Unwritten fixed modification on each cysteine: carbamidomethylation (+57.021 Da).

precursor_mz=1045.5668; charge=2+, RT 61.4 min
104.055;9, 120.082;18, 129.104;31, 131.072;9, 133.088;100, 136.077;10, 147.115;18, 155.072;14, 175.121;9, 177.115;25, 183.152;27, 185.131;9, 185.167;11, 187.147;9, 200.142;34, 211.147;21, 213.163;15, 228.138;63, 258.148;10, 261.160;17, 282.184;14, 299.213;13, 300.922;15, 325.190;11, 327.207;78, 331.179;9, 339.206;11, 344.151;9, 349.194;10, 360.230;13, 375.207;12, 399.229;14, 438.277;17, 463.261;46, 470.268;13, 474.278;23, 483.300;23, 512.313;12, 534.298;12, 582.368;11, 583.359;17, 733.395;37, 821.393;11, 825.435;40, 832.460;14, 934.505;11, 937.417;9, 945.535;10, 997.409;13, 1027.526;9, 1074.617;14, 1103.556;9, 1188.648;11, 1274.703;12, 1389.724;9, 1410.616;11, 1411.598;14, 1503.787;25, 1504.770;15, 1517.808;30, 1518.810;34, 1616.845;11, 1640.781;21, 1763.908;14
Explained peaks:
120.082 → immonium F
129.104 → y_1-H2O
147.115 → y_1
200.142 → a_2
228.138 → b_2
261.160 → y_2
299.213 → a_3
327.207 → b_3
360.230 → y_3
375.207 → int. FIN
474.278 → b_4
733.395 → y_7
832.460 → y_8
945.535 → y_9
1274.703 → y_12
1389.724 → y_13
1503.787 → y_14
1616.845 → y_15
Assignment: NLVFINDSLELVSNTAVNK, good, 90%
Formula: C92H152N24O31
Monoisotopic mass: 2089.1055 Da
Precursor error: +6.5 ppm
Intensity explained: 36%
Protein match: Site-specific integrase (CKN69_00785, A0A5F0MQS0)
Precursor neutral mass: 2089.119 Da
Order taken from the database: N1-L2, S8-E10, S13-A16

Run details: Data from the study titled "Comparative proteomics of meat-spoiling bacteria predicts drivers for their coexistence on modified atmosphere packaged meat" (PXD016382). Experimental condition: material: bacterial cells; medium: meat simulation medium; time: exponential growth phase. The peptides come from proteins digested with trypsin. For these measurements the instrument was Q Exactive HF-X and fragmentation was done by HCD.